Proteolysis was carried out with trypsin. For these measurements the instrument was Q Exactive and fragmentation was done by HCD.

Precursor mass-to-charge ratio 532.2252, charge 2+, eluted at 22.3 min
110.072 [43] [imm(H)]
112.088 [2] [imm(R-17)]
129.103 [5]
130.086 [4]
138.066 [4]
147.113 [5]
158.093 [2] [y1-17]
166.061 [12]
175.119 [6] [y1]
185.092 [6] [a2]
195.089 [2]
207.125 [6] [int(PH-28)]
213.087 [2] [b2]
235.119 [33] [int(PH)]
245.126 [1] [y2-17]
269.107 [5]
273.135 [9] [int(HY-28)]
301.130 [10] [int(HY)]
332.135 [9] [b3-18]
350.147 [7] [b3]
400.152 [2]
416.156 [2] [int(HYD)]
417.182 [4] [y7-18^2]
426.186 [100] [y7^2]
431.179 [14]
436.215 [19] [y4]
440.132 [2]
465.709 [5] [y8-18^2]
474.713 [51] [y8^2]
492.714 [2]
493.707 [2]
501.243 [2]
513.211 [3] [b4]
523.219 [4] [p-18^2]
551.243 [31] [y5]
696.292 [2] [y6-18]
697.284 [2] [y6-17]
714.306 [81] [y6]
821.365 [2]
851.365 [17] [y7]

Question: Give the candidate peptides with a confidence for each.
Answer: DPHYDSSSR
Certainty: high

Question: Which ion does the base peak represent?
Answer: That peak, m/z 426.186, is y7^2: the last 7 residues (HYDSSSR), charge 2+.